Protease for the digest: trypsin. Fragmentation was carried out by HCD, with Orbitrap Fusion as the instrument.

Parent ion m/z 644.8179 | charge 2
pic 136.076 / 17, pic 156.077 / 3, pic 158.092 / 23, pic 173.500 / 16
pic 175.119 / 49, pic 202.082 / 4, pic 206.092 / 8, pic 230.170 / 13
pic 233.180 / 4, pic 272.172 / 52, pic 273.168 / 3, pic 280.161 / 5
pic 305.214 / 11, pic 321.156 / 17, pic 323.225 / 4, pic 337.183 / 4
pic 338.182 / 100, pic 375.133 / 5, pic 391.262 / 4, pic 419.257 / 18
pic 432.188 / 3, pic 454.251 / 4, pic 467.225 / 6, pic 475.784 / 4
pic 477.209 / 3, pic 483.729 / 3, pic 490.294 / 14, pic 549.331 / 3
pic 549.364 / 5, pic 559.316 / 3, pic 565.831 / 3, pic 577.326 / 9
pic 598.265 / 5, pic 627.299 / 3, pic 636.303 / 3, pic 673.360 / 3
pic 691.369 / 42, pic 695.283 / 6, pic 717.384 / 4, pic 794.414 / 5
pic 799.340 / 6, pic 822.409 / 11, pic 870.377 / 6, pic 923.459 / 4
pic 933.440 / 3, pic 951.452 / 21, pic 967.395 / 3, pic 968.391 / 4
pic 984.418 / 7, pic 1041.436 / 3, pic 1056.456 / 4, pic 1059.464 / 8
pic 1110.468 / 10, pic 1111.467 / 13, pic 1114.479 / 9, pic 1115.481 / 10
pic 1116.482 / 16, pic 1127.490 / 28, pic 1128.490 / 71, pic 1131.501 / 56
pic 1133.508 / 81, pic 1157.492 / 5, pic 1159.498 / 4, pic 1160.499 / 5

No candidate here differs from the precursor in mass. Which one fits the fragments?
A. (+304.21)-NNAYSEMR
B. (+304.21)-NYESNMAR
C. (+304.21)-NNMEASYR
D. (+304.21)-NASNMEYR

D: (+304.21)-NASNMEYR. The matched b and y ions number 3 for A, 3 for B, 5 for C and 12 for D.

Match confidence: near certain, 99%
Peak assignments: [(338.182, "y2"), (175.119, "y1"), (691.369, "b4"), (158.092, "y1-NH3"), (951.452, "b6"), (419.257, "b1"), (136.076, "immonium Y"), (321.156, "y2-NH3"), (490.294, "b2"), (305.214, "tag ion"), (822.409, "b5"), (577.326, "b3"), (467.225, "y3"), (695.283, "y5-NH3"), (870.377, "y7"), (799.340, "y6"), (794.414, "a5"), (598.265, "y4"), (375.133, "int. NME"), (202.082, "int. SN"), (391.262, "a1"), (923.459, "a6"), (636.303, "parent-NH3^2+"), (559.316, "b3-H2O"), (933.440, "b6-H2O"), (673.360, "b4-H2O"), (549.331, "a3")]